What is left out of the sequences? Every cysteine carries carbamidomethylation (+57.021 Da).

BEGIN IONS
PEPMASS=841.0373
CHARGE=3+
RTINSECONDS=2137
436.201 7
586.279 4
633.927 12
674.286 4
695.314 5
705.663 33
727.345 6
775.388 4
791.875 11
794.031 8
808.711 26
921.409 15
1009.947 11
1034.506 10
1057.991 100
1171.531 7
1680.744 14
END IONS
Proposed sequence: AS(ph)PAPGSGHPEGPGAHLDMNSLDRA, 0.90
Mods: phosphorylation on S2 | Formula: C101H158N33O39PS | Precursor mass error: +1.9 ppm | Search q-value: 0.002 | Neutral mass: 2520.090 Da | Cleavage: one end was not made by the enzyme
Annotation: 1057.99 -> y21²⁺; 921.41 -> y8; 791.88 -> y15²⁺; 1034.51 -> y9; 1171.53 -> y10; 727.35 -> y14²⁺; 695.31 -> b16-H3PO4²⁺; 586.28 -> y10²⁺

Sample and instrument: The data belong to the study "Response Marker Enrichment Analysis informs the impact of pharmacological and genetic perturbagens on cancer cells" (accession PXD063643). Sample species: Homo sapiens. This study builds and validates an enrichment method, Response Marker Enrichment Analysis, for inferring the effects of drugs on cancer cells from proteomics data. In this phosphoproteomics set, three acute myeloid leukaemia cell lines (P31/FUJ, MV4-11, HL-60) were treated with cytarabine for 2, 6 or 24 hours or left as controls, in triplicate, to build compound activity marker signatures. Conditions of this sample: strain: HL-60; material: acute myeloid leukaemia cell line cells; health: acute myeloid leukaemia; treatment: cytarabine; dose: 2 µM; time: 2 h; extract: phosphopeptide enrichment (TiO2). Digestion enzyme: trypsin. Recorded on Q Exactive.